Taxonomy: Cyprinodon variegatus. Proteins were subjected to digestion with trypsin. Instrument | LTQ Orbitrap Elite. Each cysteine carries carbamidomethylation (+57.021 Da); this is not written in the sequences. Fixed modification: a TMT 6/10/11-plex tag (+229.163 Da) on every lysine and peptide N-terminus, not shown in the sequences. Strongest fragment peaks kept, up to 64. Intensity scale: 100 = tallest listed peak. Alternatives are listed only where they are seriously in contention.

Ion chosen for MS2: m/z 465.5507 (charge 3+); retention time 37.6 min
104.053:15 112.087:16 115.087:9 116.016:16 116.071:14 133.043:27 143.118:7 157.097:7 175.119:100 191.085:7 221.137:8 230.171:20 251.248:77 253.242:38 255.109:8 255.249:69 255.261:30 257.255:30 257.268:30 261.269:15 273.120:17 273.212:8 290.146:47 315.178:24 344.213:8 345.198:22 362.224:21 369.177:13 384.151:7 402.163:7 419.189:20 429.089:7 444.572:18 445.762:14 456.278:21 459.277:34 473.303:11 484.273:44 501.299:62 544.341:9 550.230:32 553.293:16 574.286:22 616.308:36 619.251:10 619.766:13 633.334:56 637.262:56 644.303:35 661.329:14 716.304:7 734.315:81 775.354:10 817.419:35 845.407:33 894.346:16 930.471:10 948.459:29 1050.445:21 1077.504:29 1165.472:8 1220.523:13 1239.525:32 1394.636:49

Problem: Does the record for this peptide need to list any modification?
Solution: No reportable modification.

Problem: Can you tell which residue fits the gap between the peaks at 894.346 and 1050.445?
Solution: Delta = 156.099; match: arginine (R) (residue mass 156.101).

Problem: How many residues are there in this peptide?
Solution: Its length is 9 residues.

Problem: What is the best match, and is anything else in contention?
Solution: DRCPSMEDR [very high, 99%]

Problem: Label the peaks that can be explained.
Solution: {"104.053": "imm(M)", "112.087": "imm(R-NH3)", "133.043": "imm(C(cam))", "175.119": "y1", "230.171": "intact tag", "273.120": "y2-NH3", "290.146": "y2", "345.198": "b1", "402.163": "y3-NH3", "419.189": "y3", "473.303": "a2", "484.273": "b2-NH3", "501.299": "b2", "550.230": "y4", "619.251": "y5-H2O", "633.334": "a3", "637.262": "y5", "644.303": "b3-NH3", "661.329": "b3", "716.304": "y6-H2O", "734.315": "y6", "817.419": "a5", "845.407": "b5", "894.346": "y7", "1050.445": "y8", "1220.523": "b8", "1394.636": "precursor"}

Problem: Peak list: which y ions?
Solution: y1, y2, y3, y4, y5, y6, y7 and y8.